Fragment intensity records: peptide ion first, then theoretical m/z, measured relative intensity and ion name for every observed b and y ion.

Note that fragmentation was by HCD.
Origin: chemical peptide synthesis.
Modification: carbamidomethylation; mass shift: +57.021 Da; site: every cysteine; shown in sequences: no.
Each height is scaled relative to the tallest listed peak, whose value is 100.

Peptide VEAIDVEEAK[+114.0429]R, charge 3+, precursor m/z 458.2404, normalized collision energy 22
175.12=7 [y1]
229.12=66 [b2]
244.65=3 [y3++]
300.16=34 [b3]
309.17=7 [y4++]
373.69=7 [y5++]
413.24=4 [b4]
417.26=17 [y2]
423.23=15 [y6++]
480.74=21 [y7++]
488.29=40 [y3]
528.27=43 [b5]
537.28=22 [y8++]
572.80=100 [y9++]
599.80=2 [b10++]
617.34=65 [y4]
627.33=19 [b6]
637.32=45 [y10++]
746.38=57 [y5]
756.38=8 [b7]
845.45=13 [y6]
885.42=3 [b8]
960.47=39 [y7]

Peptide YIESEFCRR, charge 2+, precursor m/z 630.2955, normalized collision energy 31
175.12=68 [y1]
277.15=37 [b2]
319.66=10 [y4++]
427.70=100 [y6++]
492.22=21 [y7++]
548.76=24 [y8++]
638.32=10 [y4]
854.39=9 [y6]
983.44=10 [y7]
1085.47=23 [b8]

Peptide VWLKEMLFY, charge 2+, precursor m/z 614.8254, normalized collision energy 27
182.08=63 [y1]
286.15=58 [b2]
329.15=74 [y2]
394.21=1 [b6++]
399.24=8 [b3]
442.23=3 [y3]
450.75=7 [b7++]
524.29=8 [b8++]
527.33=1 [b4]
565.29=9 [y8++]
656.38=4 [b5]
787.42=17 [b6]
830.41=24 [y6]
900.50=100 [b7]
943.50=100 [y7]
1047.57=56 [b8]
1129.58=14 [y8]

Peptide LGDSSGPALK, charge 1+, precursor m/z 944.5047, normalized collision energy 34
147.11=6 [y1]
171.11=2 [b2]
260.20=28 [y2]
286.14=7 [b3]
331.23=7 [y3]
373.17=5 [b4]
428.29=100 [y4]
460.20=6 [b5]
485.31=79 [y5]
517.23=12 [b6]
572.34=40 [y6]
614.28=4 [b7]
659.37=62 [y7]
685.32=42 [b8]
774.40=14 [y8]
798.40=20 [b9]
831.42=19 [y9]

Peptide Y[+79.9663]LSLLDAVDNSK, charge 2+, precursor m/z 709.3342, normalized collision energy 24
147.11=2 [y1]
234.14=5 [y2]
348.19=7 [y3]
357.12=53 [b2]
431.22=2 [y8++]
444.15=37 [b3]
463.21=29 [y4]
531.28=7 [y10++]
557.24=26 [b4]
562.28=16 [y5]
587.82=3 [y11++]
633.32=26 [y6]
670.32=25 [b5]
748.35=100 [y7]
785.35=6 [b6]
856.39=6 [b7]
861.43=89 [y8]
955.45=6 [b8]
974.52=35 [y9]
1061.55=86 [y10]
1070.48=1 [b9]
1174.63=1 [y11]
1184.52=2 [b10]

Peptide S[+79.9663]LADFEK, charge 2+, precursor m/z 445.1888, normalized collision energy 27
147.11=15 [y1]
276.16=7 [y2]
281.09=2 [b2]
361.69=2 [y6++]
423.22=12 [y3]
538.25=25 [y4]
609.29=100 [y5]
722.37=19 [y6]